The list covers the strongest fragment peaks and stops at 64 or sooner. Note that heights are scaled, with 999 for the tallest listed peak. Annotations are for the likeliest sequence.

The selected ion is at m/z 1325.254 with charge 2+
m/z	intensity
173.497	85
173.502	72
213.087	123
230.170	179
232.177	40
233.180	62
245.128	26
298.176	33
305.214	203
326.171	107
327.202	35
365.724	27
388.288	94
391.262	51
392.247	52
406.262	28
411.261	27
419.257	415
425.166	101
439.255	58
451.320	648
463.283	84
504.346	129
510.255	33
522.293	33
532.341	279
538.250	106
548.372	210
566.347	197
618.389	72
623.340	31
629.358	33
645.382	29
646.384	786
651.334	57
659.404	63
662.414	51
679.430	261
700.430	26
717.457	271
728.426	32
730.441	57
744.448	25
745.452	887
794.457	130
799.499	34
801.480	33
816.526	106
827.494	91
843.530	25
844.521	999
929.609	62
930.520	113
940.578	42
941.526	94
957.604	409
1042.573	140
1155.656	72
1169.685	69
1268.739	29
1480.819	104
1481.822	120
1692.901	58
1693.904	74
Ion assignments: int PD (213.087), cleaved tag (305.214), int IPD (326.171), int LNV (327.202), a1 (391.262), b1 (419.257), int PDPD (425.166), int PDIL (439.255), y1 (451.320), a2 (504.346), b2 (532.341), int PDPDI (538.250), y2 (566.347), a3 (618.389), b3-NH3 (629.358), b3 (646.384), int PDPDIL (651.334), y3 (679.430), a4 (717.457), b4-NH3 (728.426), b4 (745.452), y4 (794.457), a5 (816.526), b5-NH3 (827.494), b5 (844.521), a6 (929.609), b6-NH3 (940.578), y5 (941.526), b6 (957.604), y6 (1042.573), y7 (1155.656), b8 (1169.685), y8 (1268.739), y10 (1480.819), y10 isotope (1481.822), y12 (1692.901), y12 isotope (1693.904)
Likeliest peptide: [TMTpro]-NLNVVIPDPDILTFDLDK[TMTpro], 0.99
Mods: a TMTpro tag on the N-terminus and a TMTpro tag on K18
Chemical formula: C109[13C]14H199N23[15N]4O36
Cleavages seen: 15 of 17
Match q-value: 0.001
Species: Rattus norvegicus

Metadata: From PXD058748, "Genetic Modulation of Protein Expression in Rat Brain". The origin of the sample is Rattus norvegicus. Sample details: material: whole brain. Protease: trypsin. How were the spectra acquired? On Orbitrap Fusion, using HCD.